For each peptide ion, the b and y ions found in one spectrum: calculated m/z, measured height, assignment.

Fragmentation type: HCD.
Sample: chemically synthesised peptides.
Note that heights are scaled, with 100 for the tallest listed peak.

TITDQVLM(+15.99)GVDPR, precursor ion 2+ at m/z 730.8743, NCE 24
• 175.119[2] <y1>
• 215.139[20] <b2>
• 272.172[100] <y2>
• 316.187[7] <b3>
• 387.199[17] <y3>
• 431.214[4] <b4>
• 486.267[2] <y4>
• 515.771[4] <y9^2+>
• 543.289[21] <y5>
• 559.272[5] <b5>
• 573.285[1] <y10^2+>
• 623.808[14] <y11^2+>
• 658.341[12] <b6>
• 690.324[18] <y6>
• 771.425[4] <b7>
• 803.408[37] <y7>
• 902.476[15] <y8>
• 918.460[4] <b8>
• 1030.535[7] <y9>
• 1074.550[6] <b10>
• 1145.562[10] <y10>
• 1189.577[8] <b11>
• 1246.610[24] <y11>

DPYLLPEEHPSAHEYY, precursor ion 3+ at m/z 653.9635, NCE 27
• 182.081[9] <y1>
• 213.087[25] <b2>
• 345.145[16] <y2>
• 376.150[51] <b3>
• 433.688[3] <y7^2+>
• 474.187[2] <y3>
• 489.234[28] <b4>
• 502.217[1] <y8^2+>
• 547.761[1] <b9^2+>
• 566.738[4] <y9^2+>
• 602.318[16] <b5>
• 611.246[2] <y4>
• 631.260[2] <y10^2+>
• 679.786[100] <y11^2+>
• 736.328[57] <y12^2+>
• 743.852[1] <b13^2+>
• 792.870[17] <y13^2+>
• 808.373[3] <b14^2+>
• 866.368[13] <y7>
• 874.402[11] <y14^2+>
• 1003.427[2] <y8>
• 1132.469[1] <y9>

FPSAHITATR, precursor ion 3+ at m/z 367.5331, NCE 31
• 175.119[15] <y1>
• 245.128[2] <b2>
• 276.167[5] <y2>
• 347.204[20] <y3>
• 349.701[44] <y6^2+>
• 385.219[10] <y7^2+>
• 413.216[2] <b8^2+>
• 428.735[26] <y8^2+>
• 448.251[100] <y4>
• 477.262[15] <y9^2+>
• 540.257[3] <b5>
• 561.336[73] <y5>
• 698.394[22] <y6>
• 769.432[11] <y7>
• 856.464[18] <y8>

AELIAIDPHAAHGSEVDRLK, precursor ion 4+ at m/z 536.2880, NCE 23
• 147.113[2] <y1>
• 201.087[44] <b2>
• 314.171[29] <b3>
• 427.255[9] <b4>
• 440.565[2] <y12^3+>
• 472.916[68] <y13^3+>
• 498.292[6] <b5>
• 511.259[10] <y14^3+>
• 516.280[1] <b10^2+>
• 548.953[21] <y15^3+>
• 572.632[100] <y16^3+>
• 591.815[2] <y11^2+>
• 610.327[85] <y17^3+>
• 648.022[73] <y18^3+>
• 660.344[2] <y12^2+>
• 691.036[2] <y19^3+>
• 708.871[16] <y13^2+>
• 726.403[4] <b7>
• 766.384[13] <y14^2+>
• 822.926[11] <y15^2+>
• 858.445[30] <y16^2+>
• 914.987[2] <y17^2+>

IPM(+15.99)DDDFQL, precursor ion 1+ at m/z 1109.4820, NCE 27
• 211.144[7] <b2>
• 260.160[3] <y2>
• 358.180[7] <b3>
• 407.229[4] <y3>
• 473.206[14] <b4>
• 588.233[21] <b5>
• 703.260[50] <b6>
• 752.310[3] <y6>
• 850.329[51] <b7>
• 899.345[10] <y7>
• 978.387[97] <b8>
• 996.398[100] <y8>